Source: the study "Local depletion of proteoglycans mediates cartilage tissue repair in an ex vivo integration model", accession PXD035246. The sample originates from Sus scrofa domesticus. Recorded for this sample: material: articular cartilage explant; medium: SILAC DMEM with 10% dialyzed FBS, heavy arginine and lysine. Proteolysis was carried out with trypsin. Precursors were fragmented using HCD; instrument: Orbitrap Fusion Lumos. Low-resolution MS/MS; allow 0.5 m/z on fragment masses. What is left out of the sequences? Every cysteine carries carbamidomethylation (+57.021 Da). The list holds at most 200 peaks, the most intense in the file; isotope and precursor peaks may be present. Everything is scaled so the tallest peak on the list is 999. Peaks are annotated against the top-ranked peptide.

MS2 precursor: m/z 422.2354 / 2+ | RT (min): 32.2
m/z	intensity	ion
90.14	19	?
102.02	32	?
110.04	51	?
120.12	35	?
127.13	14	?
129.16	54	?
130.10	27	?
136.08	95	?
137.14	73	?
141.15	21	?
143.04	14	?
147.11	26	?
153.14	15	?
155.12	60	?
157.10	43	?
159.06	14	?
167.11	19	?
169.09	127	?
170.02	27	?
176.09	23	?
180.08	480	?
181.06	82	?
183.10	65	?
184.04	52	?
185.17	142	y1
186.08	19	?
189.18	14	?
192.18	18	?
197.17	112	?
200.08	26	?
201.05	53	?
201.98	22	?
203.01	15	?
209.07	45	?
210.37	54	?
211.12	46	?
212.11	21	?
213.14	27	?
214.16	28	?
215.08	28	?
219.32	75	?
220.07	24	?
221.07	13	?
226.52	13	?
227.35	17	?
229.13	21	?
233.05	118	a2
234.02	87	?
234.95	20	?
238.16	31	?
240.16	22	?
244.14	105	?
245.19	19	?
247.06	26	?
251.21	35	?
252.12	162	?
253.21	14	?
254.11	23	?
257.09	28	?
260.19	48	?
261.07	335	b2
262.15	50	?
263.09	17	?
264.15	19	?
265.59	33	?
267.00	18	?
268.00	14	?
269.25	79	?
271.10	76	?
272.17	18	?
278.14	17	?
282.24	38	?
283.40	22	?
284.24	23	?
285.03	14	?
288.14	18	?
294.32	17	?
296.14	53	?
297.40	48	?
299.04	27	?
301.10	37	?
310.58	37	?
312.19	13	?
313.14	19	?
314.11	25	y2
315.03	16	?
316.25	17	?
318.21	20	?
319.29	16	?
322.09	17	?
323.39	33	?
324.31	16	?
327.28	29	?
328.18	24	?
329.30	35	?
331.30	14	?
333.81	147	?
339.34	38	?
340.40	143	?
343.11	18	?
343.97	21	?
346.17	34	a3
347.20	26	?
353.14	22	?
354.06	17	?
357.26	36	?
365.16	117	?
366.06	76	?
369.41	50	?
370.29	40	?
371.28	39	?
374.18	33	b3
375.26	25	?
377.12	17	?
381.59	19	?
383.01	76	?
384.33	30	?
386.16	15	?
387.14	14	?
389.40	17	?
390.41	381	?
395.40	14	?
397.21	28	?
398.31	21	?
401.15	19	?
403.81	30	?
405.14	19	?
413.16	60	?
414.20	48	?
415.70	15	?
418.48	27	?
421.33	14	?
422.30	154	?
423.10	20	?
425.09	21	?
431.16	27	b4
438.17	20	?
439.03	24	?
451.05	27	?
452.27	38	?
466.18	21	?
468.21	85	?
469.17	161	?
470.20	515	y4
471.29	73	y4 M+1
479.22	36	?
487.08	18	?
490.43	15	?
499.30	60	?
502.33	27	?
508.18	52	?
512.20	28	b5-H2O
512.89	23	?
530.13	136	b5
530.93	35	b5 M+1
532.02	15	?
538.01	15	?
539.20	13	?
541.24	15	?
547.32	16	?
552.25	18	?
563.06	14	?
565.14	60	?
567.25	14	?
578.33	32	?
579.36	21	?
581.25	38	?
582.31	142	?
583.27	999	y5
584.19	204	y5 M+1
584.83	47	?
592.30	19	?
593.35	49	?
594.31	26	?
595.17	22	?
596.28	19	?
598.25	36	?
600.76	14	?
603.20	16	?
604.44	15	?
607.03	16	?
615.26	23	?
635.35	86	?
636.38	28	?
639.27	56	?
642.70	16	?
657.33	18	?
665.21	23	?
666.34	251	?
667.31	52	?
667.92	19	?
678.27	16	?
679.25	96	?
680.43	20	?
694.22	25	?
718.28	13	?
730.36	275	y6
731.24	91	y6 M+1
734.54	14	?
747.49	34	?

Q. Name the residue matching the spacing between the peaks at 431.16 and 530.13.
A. For a gap of 98.97, the match is valine (V), with residue mass 99.07.

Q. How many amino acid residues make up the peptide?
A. Its length is 7 residues.

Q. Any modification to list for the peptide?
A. Yes, it bears oxidation on M2 and a heavy SILAC label on R7.

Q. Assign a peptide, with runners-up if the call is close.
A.
1. IM[Oxidation]IGVER[Label:13C(6)15N(4)] | 0.99